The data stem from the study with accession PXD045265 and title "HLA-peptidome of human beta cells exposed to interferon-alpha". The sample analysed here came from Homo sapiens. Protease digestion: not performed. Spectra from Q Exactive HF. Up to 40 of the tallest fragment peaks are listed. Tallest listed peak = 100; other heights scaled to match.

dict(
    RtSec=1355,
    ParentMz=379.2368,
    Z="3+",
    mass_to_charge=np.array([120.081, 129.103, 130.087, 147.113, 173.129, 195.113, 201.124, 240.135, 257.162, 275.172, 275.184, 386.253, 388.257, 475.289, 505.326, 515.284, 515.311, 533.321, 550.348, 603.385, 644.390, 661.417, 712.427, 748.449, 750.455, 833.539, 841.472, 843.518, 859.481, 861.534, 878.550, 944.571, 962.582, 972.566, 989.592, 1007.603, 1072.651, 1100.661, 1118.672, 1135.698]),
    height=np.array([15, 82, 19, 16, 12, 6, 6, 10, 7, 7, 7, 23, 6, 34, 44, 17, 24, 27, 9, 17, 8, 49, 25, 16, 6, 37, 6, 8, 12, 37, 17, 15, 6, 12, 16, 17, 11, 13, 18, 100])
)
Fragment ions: y1 +K at 147.113; y2 +Q at 275.172; y3 +L at 388.257; y4 +S at 475.289; y5 +K at 603.385; y6 +F at 750.455; y7 +K at 878.550; b3 +RTK at 386.253; b4 +F at 533.321; b5 +K at 661.417; b6 +S at 748.449; b7 +L at 861.534; b8 +Q at 989.592; y1-H2O at 129.103; y1-NH3 at 130.087; y2-H2O at 257.162; b4-H2O at 515.311; b5-NH3 at 644.390; b7-H2O at 843.518; b8-NH3 at 972.566; a4 at 505.326; a7 at 833.539; precursor at 1135.698; internal-SL-CO at 173.129; internal-SL at 201.124; imm(F) at 120.081
Best hit: RTKFKSLQK - almost certain, 99%
Formula: C51H90N16O13; Theoretical neutral mass: 1134.6873 Da; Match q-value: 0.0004; Protein match: Zinc finger protein with KRAB and SCAN domains 2 (ZKSCAN2, Q63HK3); Stretches of unproven order: R1-T2